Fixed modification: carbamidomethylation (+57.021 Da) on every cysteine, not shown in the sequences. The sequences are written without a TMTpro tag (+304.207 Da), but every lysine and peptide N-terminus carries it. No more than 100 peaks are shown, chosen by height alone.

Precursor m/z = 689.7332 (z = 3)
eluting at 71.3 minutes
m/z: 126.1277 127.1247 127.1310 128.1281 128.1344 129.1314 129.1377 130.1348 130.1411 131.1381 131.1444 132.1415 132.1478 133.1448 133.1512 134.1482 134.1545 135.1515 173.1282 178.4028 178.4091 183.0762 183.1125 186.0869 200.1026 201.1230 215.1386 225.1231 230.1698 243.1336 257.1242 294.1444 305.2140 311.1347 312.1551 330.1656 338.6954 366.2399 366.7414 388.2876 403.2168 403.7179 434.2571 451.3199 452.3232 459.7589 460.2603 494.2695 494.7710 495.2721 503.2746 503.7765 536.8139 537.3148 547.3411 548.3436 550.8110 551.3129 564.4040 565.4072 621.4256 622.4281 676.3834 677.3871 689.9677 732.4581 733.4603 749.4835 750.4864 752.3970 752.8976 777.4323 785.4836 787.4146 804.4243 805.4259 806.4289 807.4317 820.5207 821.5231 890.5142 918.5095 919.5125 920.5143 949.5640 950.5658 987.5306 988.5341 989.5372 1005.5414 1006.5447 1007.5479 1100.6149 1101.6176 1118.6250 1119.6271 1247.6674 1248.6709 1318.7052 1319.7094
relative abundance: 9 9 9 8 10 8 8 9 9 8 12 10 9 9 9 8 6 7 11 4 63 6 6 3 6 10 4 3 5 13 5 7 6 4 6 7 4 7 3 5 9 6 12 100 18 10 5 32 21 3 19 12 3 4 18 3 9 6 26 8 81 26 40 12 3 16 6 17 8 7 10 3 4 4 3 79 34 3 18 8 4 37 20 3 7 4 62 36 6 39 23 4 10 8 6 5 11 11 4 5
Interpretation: ELEELSLEAQGIK - almost certain, 99%
PTMs: only the fixed ones
Elemental formula: C79[13C]14H157N17[15N]4O30
Calculated monoisotopic mass: 2066.1756 Da
Mass error: +1.0 ppm
Backbone bonds with an ion: 12 of 12
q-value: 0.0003
Protein match: Eukaryotic translation initiation factor 5B (EIF5B, O60841)
Protein positions: 61-73
Taxon: Homo sapiens
Neutral mass: 2066.178 Da
Peak identities:
- 126.1277: tag reporter
- 127.1247: tag reporter
- 127.1310: tag reporter
- 128.1281: tag reporter
- 128.1344: tag reporter
- 129.1314: tag reporter
- 129.1377: tag reporter
- 130.1348: tag reporter
- 130.1411: tag reporter
- 131.1381: tag reporter
- 131.1444: tag reporter
- 132.1415: tag reporter
- 132.1478: tag reporter
- 133.1448: tag reporter
- 133.1512: tag reporter
- 134.1482: tag reporter
- 134.1545: tag reporter
- 135.1515: tag reporter
- 173.1282: internal LS-CO
- 183.1125: internal LS-H2O
- 186.0869: internal QG
- 200.1026: internal AQ
- 201.1230: internal LS
- 215.1386: internal LE-CO
- 225.1231: internal LE-H2O
- 243.1336: internal LE
- 257.1242: internal AQG
- 305.2140: intact tag
- 312.1551: internal ELS-H2O
- 330.1656: internal ELS
- 434.2571: b1
- 451.3199: y1
- 452.3232: y1 M+1
- 547.3411: b2
- 548.3436: b2 M+1
- 564.4040: y2
- 565.4072: y2 M+1
- 621.4256: y3
- 622.4281: y3 M+1
- 676.3834: b3
- 677.3871: b3 M+1
- 732.4581: y4-NH3
- 733.4603: y4-NH3 M+1
- 749.4835: y4
- 750.4864: y4 M+1
- 777.4323: a4
- 787.4146: b4-H2O
- 805.4259: b4
- 806.4289: b4 M+1
- 807.4317: b4 M+2
- 820.5207: y5
- 821.5231: y5 M+1
- 890.5142: a5
- 918.5095: b5
- 919.5125: b5 M+1
- 920.5143: b5 M+2
- 949.5640: y6
- 950.5658: y6 M+1
- 987.5306: b6-H2O
- 988.5341: b6-H2O M+1
- 989.5372: b6-H2O M+2
- 1005.5414: b6
- 1006.5447: b6 M+1
- 1007.5479: b6 M+2
- 1100.6149: b7-H2O
- 1101.6176: b7-H2O M+1
- 1118.6250: b7
- 1119.6271: b7 M+1
- 1247.6674: b8
- 1248.6709: b8 M+1
- 1318.7052: b9
- 1319.7094: b9 M+1

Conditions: Origin (species): Homo sapiens. Experimental condition: strain: HCT116; material: cell lysate; extract: soluble fraction after 48-58 °C heat gradient; multiplexed treatments: water control, O-acetyl-ADP-ribose, ADP-ribose, nicotinamide, NAD, AMP (1 mM each). The enzyme used for digestion was trypsin. Tandem mass spectra were obtained on Orbitrap Fusion Lumos by means of HCD fragmentation.